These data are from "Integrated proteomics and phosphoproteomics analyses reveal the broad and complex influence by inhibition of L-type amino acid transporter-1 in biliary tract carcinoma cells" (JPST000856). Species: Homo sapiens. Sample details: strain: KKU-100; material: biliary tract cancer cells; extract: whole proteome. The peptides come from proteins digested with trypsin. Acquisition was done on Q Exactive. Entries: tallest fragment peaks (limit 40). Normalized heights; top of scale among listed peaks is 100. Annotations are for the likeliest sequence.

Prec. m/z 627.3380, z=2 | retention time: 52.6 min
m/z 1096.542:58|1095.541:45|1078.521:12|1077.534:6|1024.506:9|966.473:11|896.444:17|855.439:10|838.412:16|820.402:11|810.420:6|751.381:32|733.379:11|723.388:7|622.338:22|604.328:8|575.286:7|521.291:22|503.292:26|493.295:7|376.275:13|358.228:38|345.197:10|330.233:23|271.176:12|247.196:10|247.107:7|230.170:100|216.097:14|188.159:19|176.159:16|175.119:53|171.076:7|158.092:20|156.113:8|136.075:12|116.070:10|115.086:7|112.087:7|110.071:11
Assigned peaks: y1 +R (175.119), y4 +SQL (503.292), y6 +TE (733.379), y7 +Y (896.444), b1 +(+229.16)-Q (358.228), b2 +Y (521.291), b3 +T (622.338), b4 +E (751.381), b5 +S (838.412), b6 +Q (966.473), y1-NH3 (158.092), y2-NH3 (271.176), b3-H2O (604.328), b5-H2O (820.402), a1 (330.233), a2 (493.295), a4 (723.388), a5 (810.420), internal-SQ (216.097), R-NH3 immonium (112.087), Y immonium (136.075), tag ion (230.170)
Possible sequences:
  (+229.16)-QYTESQLR - 99%
Modified residues: a TMT 6/10/11-plex tag on the N-terminus
Chemical formula: C51[13C]4H89N14[15N]O18
Monoisotopic mass: 1252.6615 Da
Mass error: -0.0 ppm
Backbone bonds with an ion: 7 of 7
Protein match: TP53-binding protein 1 (TP53BP1, Q12888)
Organism: Homo sapiens